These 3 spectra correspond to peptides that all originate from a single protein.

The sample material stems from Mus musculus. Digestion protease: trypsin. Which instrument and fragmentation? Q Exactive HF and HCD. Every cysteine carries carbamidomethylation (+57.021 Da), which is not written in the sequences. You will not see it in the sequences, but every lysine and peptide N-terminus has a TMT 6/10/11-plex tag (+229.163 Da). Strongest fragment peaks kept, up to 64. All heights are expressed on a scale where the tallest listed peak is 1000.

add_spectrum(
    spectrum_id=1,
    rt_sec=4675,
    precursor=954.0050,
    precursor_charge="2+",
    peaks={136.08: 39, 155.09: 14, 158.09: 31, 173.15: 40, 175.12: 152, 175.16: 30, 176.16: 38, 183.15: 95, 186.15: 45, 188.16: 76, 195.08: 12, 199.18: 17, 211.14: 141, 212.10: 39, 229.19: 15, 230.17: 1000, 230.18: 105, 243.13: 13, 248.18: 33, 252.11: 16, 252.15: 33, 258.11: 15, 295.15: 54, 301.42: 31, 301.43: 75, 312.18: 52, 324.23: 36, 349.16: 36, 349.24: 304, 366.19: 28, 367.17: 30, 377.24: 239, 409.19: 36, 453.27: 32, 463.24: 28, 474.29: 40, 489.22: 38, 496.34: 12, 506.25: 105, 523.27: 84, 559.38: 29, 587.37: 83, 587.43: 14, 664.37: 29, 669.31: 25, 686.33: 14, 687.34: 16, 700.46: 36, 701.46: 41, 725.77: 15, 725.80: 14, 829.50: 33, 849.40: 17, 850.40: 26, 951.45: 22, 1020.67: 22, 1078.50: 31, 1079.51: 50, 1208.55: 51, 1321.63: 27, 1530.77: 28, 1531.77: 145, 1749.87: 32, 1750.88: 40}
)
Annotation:
| m/z | ion |
|---|---|
| 175.12 | y(1) +R |
| 312.18 | y(2) +H |
| 523.27 | y(4) +PN |
| 686.33 | y(5) +Y |
| 849.40 | y(6) +Y |
| 1078.50 | y(8) +QT |
| 1530.77 | y(12) |
| 377.24 | b(1) +F |
| 474.29 | b(2) +P |
| 587.37 | b(3) +L |
| 700.46 | b(4) +I |
| 829.50 | b(5) +E |
| 158.09 | y(1)-NH3 |
| 295.15 | y(2)-NH3 |
| 409.19 | y(3)-NH3 |
| 506.25 | y(4)-NH3 |
| 669.31 | y(5)-NH3 |
| 349.24 | a(1) |
| 559.38 | a(3) |
| 324.23 | PLI internal |
| 349.16 | PNH internal |
| 453.27 | PLIE internal |
| 136.08 | Y immonium |
| 230.17 | whole tag |
Peptide candidates:
1) FPLIEQTYYPNHR | 99%

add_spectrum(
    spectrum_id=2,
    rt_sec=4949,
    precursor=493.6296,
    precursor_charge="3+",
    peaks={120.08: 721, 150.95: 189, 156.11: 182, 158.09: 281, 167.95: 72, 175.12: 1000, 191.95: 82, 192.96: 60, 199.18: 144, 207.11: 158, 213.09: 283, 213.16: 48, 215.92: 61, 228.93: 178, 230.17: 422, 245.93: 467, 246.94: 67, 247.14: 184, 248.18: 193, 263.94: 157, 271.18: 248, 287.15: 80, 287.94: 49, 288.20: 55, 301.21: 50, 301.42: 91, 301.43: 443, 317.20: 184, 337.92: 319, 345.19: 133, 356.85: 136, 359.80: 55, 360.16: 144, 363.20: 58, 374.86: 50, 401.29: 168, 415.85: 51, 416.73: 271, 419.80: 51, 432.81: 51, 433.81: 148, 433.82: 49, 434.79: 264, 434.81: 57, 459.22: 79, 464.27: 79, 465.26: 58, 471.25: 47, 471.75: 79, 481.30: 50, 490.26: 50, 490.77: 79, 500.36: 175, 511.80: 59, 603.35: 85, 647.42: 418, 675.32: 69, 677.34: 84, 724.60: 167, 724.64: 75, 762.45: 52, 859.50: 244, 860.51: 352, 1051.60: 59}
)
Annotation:
| m/z | ion |
|---|---|
| 175.12 | y(1) +R |
| 288.20 | y(2) +I |
| 401.29 | y(3) +L |
| 500.36 | y(4) +V |
| 647.42 | y(5) +F |
| 762.45 | y(6) +D |
| 859.50 | y(7) +P |
| 317.20 | b(1) +S |
| 464.27 | b(2) +F |
| 416.73 | b(5)²⁺ +RPD |
| 490.26 | b(6)²⁺ +F |
| 158.09 | y(1)-NH3 |
| 271.18 | y(2)-NH3 |
| 603.35 | b(3)-NH3 |
| 360.16 | PDF internal |
| 459.22 | PDFV internal |
| 120.08 | F immonium |
| 230.17 | whole tag |
Peptide candidates:
1) SFRPDFVLIR | 99%

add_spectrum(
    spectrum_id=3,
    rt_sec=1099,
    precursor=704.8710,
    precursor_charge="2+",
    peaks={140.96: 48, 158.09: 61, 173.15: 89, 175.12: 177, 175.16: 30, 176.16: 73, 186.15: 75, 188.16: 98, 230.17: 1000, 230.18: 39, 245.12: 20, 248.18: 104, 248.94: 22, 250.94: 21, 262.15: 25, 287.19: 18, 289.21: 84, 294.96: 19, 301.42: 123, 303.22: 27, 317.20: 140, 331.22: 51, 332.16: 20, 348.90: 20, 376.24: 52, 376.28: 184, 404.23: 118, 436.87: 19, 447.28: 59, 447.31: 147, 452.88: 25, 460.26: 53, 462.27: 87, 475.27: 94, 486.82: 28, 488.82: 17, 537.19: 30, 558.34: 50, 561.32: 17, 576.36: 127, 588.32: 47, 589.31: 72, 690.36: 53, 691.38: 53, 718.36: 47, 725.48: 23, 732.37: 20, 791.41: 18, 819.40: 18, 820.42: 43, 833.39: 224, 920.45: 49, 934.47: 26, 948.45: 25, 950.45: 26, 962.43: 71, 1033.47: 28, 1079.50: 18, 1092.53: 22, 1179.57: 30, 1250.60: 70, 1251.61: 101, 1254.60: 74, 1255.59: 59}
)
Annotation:
| m/z | ion |
|---|---|
| 376.28 | y(1) +K |
| 447.31 | y(2) +A |
| 576.36 | y(3) +E |
| 691.38 | y(4) +D |
| 820.42 | y(5) +E |
| 934.47 | y(6) +N |
| 1092.53 | y(8) +SA |
| 317.20 | b(1) +S |
| 404.23 | b(2) +S |
| 475.27 | b(3) +A |
| 589.31 | b(4) +N |
| 718.36 | b(5) +E |
| 833.39 | b(6) +D |
| 962.43 | b(7) +E |
| 1033.47 | b(8) +A |
| 558.34 | y(3)-H2O |
| 289.21 | a(1) |
| 376.24 | a(2) |
| 447.28 | a(3) |
| 561.32 | a(4) |
| 690.36 | a(5) |
| 230.17 | whole tag |
Peptide candidates:
1) SSANEDEAK | 99%

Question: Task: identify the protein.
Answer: Synapsin-2 (Syn2, Q64332).

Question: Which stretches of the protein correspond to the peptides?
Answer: SFRPDFVLIR (178-187), FPLIEQTYYPNHR (245-257), SSANEDEAK (561-569).

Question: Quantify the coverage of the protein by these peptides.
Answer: Out of 586 residues, 32; that is 5%.